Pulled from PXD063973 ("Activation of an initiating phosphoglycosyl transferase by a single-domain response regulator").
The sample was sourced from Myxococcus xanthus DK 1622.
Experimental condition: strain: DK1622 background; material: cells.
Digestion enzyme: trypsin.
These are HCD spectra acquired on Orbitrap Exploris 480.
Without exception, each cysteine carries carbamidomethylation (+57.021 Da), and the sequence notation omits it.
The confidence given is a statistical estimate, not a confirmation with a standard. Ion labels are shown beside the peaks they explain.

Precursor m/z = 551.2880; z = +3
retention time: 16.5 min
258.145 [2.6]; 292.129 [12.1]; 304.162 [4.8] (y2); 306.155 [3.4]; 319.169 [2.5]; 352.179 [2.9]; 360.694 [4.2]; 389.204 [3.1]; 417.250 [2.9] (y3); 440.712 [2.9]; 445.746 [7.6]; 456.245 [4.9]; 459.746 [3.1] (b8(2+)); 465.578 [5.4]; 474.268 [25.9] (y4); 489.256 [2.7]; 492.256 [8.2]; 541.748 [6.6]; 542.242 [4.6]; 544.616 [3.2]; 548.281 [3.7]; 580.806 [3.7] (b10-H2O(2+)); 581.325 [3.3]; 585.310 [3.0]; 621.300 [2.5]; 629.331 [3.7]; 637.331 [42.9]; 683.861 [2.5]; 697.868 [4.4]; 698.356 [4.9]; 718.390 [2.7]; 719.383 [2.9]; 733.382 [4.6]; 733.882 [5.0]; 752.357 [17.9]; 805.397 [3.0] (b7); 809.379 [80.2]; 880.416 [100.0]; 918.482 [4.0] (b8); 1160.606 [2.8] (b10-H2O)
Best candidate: IRDTLAPLYPGIER with a calcium ion in place of two protons (+37.947 Da) (unlocalised)
Estimated probability: 40%
Runners-up: none